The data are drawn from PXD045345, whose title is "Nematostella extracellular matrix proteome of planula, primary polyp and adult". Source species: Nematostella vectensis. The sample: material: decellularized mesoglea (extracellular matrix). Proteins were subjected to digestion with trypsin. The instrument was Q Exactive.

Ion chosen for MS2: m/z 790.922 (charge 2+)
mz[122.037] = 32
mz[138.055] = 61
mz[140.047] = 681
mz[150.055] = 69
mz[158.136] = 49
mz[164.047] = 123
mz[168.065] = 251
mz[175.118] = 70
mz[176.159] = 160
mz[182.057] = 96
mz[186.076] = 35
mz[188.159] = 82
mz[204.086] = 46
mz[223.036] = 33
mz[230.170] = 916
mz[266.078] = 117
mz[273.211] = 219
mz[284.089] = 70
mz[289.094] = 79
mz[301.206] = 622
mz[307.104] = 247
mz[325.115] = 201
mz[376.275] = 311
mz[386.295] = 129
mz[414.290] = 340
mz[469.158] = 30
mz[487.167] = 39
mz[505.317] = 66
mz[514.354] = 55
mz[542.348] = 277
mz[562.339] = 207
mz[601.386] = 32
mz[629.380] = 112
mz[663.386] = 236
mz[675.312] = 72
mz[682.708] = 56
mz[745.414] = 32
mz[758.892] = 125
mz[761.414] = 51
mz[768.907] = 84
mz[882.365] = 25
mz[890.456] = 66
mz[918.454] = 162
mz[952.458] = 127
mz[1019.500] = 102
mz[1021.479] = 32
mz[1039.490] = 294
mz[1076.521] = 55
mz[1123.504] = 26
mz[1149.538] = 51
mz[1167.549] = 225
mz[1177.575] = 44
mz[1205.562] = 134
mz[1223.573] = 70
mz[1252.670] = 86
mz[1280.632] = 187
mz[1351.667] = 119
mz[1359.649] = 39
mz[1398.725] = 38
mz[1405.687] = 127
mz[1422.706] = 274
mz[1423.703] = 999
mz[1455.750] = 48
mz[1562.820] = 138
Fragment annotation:
- y1, 376.275
- y2, 505.317
- y3, 562.339
- y4, 663.386
- y6, 952.458
- y7, 1039.490
- y8, 1167.549
- y9, 1280.632
- b1, 301.206
- b2, 414.290
- b3, 542.348
- b4, 629.380
- b6, 918.454
- b7, 1019.500
- b8, 1076.521
- b9, 1205.562
- y7-18, 1021.479
- y8-18, 1149.538
- a1, 273.211
- a2, 386.295
- a3, 514.354
- a4, 601.386
- a6, 890.456
- a9, 1177.575
- cleaved tag, 230.170
Proposed peptides:
- [+229.1629]-AIQSC[+57.0215]ETGEK[+229.1629] (confidence 0.99)
Molecular formula: C60[13C]8H115N15[15N]2O23S
Monoisotopic mass: 1579.8282 Da
Share of listed intensity explained: 50%
Source protein: Kazal-like domain-containing protein (NEMVEDRAFT_v1g113651, A7SCV8)
Residues: 141-150
Observed mass: 1579.829 Da
Peptide ends: one end was not made by the enzyme
Stretches of unproven order: C5-E6